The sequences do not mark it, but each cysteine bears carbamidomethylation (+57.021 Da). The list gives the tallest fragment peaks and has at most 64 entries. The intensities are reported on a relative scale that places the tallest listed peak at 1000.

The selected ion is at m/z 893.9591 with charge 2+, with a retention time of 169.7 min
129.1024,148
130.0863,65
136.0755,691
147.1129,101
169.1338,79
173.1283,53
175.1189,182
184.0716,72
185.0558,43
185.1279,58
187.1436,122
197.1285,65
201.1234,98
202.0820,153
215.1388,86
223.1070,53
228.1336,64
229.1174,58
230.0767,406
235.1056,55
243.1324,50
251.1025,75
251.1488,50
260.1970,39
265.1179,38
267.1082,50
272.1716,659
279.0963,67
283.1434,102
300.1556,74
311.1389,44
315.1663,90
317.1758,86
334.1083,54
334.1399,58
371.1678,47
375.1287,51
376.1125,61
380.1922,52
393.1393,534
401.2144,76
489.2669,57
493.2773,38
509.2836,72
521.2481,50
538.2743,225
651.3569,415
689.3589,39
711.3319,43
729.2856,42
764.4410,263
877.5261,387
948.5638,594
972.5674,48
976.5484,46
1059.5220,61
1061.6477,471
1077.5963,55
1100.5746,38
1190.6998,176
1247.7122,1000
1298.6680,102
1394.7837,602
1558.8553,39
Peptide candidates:
  NDYFGELALILHEPR	99%
Theoretical neutral mass: 1785.9050 Da; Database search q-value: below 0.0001; Source protein: Camp-dependent protein kinase regulatory chain,putative (G4LUC8)
Peak labels: 175.1189 (y1+ +R) | 272.1716 (y2+ +P) | 401.2144 (y3+ +E) | 538.2743 (y4+ +H) | 651.3569 (y5+ +L) | 764.4410 (y6+ +I) | 877.5261 (y7+ +L) | 948.5638 (y8+ +A) | 1061.6477 (y9+ +L) | 1190.6998 (y10+ +E) | 1247.7122 (y11+ +G) | 1394.7837 (y12+ +F) | 230.0767 (b2+ +ND) | 393.1393 (b3+ +Y) | 521.2481 (y4-NH3+) | 375.1287 (b3-H2O+) | 376.1125 (b3-NH3+) | 202.0820 (a2+) | 185.1279 (int LA) | 215.1388 (int EL-CO) | 243.1324 (int EL) | 251.1025 (int DY-CO) | 251.1488 (int LH) | 267.1082 (int HE) | 279.0963 (int DY) | 283.1434 (int YF-CO) | 300.1556 (int GEL) | 311.1389 (int YF) | 334.1399 (int FGE) | 380.1922 (int LHE) | 493.2773 (int ILHE) | 136.0755 (imm Y)

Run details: The sample was obtained from Schistosoma mansoni. Sample conditions: material: male head; time: adult, 45 days after mouse infection; sex: male. Proteins were proteolysed with trypsin.